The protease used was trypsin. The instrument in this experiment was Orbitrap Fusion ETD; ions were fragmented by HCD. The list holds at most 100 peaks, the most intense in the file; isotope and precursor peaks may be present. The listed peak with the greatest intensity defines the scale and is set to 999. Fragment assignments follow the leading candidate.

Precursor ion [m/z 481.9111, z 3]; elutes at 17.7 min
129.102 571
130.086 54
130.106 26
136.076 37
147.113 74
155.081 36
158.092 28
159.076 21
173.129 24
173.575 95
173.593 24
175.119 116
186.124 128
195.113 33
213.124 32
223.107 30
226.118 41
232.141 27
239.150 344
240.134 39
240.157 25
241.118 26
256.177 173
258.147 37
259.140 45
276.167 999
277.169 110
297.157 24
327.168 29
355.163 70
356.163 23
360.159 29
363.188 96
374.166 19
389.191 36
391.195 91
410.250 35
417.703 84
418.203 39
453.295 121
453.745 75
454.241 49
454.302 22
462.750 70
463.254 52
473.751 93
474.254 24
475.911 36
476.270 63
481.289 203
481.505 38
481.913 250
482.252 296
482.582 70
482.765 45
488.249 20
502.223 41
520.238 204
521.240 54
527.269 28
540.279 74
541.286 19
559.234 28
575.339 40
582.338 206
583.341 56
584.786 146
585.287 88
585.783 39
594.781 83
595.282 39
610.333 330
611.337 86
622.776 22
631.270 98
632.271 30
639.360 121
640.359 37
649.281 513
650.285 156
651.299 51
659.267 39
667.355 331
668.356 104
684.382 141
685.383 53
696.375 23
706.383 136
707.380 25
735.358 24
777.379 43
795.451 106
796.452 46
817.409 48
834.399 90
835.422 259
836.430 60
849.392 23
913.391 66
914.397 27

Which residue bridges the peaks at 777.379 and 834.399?
The two peaks differ by 57.020; this matches glycine (G), residue mass 57.021.

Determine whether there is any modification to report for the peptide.
No, nothing to report.

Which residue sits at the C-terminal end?
Arginine (R)

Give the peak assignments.
y1 +R (175.12) | y2 +T (276.17) | y3 +D (391.20) | y4 +E (520.24) | y5 +E (649.28) | y6 +K (777.38) | y6^2 (389.19) | y7 +G (834.40) | y7^2 (417.70) | y11^2 (594.78) | b2 +VR (256.18) | b4 +PG (410.25) | b6 +AE (610.33) | b7 +G (667.36) | b8 +K (795.45) | b9^2 +E (462.75) | b10^2 +E (527.27) | b11^2 +D (584.79) | y1-NH3 (158.09) | y2-NH3 (259.14) | y3-NH3 (374.17) | y4-H2O (502.22) | y5-H2O (631.27) | b2-NH3 (239.15) | b5-H2O^2 (232.14) | b6-NH3^2 (297.16) | b9-H2O^2 (453.75) | a6 (582.34) | a7 (639.36) | prec-H2O^3 (475.91) | prec^3 (481.91) | internal PG (155.08) | internal GK (186.12) | internal PGA (226.12) | internal KE-H2O (240.13) | internal KE (258.15) | internal PGAE (355.16) | internal PGAEGK (540.28) | b2-NH3 isotope (240.16) | y2 isotope (277.17) | internal PGAE isotope (356.16) | y7^2 isotope (418.20) | b9^2 isotope (463.25) | prec^3 isotope (482.25) | prec^3 2nd isotope (482.58) | y4 isotope (521.24) | internal PGAEGK isotope (541.29) | a6 isotope (583.34) | b11^2 isotope (585.29) | y11^2 isotope (595.28) | b6 isotope (611.34) | y5-H2O isotope (632.27) | a7 isotope (640.36) | y5 isotope (650.29) | b7 isotope (668.36) | b8 isotope (796.45)

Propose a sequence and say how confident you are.
#1 VRPGAEGKEEDTR, 99%

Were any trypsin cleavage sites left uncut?
Yes; the enzyme missed 1, after K8.

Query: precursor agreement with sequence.
Theoretical m/z 481.9111; mass error +0.1 ppm.

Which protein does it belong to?
Protein OS-9 (Os9, Q8K2C7), residues 601 to 613.

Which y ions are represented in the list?
y1, y2, y3, y4, y5, y6, y7 and y11.